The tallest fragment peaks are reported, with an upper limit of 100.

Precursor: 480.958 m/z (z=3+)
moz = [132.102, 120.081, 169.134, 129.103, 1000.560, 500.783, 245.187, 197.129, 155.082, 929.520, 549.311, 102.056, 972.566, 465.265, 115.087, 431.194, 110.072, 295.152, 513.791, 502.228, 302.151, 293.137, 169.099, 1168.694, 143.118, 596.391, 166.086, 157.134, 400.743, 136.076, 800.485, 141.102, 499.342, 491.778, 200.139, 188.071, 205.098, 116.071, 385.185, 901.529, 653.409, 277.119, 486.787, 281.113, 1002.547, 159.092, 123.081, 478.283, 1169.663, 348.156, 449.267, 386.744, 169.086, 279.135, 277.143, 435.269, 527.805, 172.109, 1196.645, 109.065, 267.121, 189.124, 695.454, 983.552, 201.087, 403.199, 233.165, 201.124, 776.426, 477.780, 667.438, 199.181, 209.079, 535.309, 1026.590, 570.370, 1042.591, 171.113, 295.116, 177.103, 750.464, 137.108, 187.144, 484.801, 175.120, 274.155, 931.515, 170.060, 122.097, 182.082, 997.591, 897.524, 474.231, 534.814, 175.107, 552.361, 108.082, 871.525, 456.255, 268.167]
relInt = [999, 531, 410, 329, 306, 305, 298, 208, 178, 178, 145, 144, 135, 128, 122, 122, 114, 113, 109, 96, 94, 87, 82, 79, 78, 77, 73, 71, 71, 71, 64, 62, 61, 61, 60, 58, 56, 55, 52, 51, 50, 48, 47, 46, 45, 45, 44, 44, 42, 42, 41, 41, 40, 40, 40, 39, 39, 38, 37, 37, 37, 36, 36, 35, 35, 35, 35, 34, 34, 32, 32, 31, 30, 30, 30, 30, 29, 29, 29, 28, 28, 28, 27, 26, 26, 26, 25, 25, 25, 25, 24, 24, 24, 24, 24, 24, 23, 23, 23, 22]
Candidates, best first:
1) KRLTPGFEAPVLL [0.99]
PTMs: none | Elemental formula: C68H113N17O17 | Matched intensity: 49% | Bond coverage: 9 of 12 | Taxon: Nitrospira moscoviensis | Order not shown by the fragments: K1-T4
Fragment annotation: 102.056 = immonium E; 120.081 = immonium F; 132.102 = y1; 245.187 = y2; 268.167 = internal-APV; 302.151 = internal-PGF; 348.156 = internal-FEA; 400.743 = b7++; 403.199 = internal-TPGF; 431.194 = internal-PGFE; 456.255 = b8-H2O++; 465.265 = b8++; 491.778 = b9-H2O++; 499.342 = b4; 500.783 = b9++; 502.228 = internal-PGFEA; 549.311 = b10++; 596.391 = b5; 653.409 = b6; 800.485 = b7; 901.529 = a8; 929.520 = b8; 972.566 = a9; 1000.560 = b9

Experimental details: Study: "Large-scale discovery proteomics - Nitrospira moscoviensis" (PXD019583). Species: Nitrospira moscoviensis. Sample details: strain: M-1; genome: NZ_CP011801.1; material: cells; medium: NOB mineral salts medium with nitrite; setting: membrane bioreactor, steady state; extract: membrane protein fraction (DDM solubilised). Protease used: chymotrypsin. Spectra were acquired on Q Exactive.